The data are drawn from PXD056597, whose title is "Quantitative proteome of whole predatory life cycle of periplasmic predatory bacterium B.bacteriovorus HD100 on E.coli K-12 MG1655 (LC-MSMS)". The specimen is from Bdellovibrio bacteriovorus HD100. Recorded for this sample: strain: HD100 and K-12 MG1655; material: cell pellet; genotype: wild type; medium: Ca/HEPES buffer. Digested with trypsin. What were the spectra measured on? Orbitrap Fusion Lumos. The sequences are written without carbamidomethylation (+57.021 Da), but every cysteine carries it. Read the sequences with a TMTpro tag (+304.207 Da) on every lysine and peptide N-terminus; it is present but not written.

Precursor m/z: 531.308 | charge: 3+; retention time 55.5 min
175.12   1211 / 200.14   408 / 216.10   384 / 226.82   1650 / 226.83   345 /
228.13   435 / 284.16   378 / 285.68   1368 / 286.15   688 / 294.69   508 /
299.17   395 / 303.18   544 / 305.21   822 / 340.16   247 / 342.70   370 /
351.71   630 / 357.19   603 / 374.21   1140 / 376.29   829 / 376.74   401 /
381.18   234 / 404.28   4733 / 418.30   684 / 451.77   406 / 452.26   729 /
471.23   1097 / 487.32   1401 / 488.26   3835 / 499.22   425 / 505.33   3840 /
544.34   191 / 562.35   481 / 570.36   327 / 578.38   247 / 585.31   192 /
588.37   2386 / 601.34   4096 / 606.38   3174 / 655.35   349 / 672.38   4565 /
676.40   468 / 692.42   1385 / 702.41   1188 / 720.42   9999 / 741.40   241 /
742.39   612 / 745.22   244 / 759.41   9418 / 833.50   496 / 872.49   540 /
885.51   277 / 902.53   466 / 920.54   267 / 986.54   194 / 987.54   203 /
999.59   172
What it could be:
#1 VTTNISALNAQR | low
#2 VTTNISAINAQR | low
Leucine and isoleucine cannot be told apart here.
Marked peaks (top candidate):
  175.12 y1
  303.18 y2
  374.21 y3
  488.26 y4
  601.34 y5
  672.38 y6
  759.41 y7
  872.49 y8
  986.54 y9
  404.28 b1
  505.33 b2
  606.38 b3
  720.42 b4
  833.50 b5
  920.54 b6
  286.15 y2-NH3
  357.19 y3-NH3
  471.23 y4-NH3
  655.35 y6-NH3
  741.40 y7-H2O
  742.39 y7-NH3
  487.32 b2-H2O
  588.37 b3-H2O
  702.41 b4-H2O
  902.53 b6-H2O
  376.29 a1
  578.38 a3
  692.42 a4
  200.14 NI-CO internal
  216.10 TN internal
  228.13 NI internal
  299.17 ALN internal
  305.21 tag ion
  987.54 y9 iso1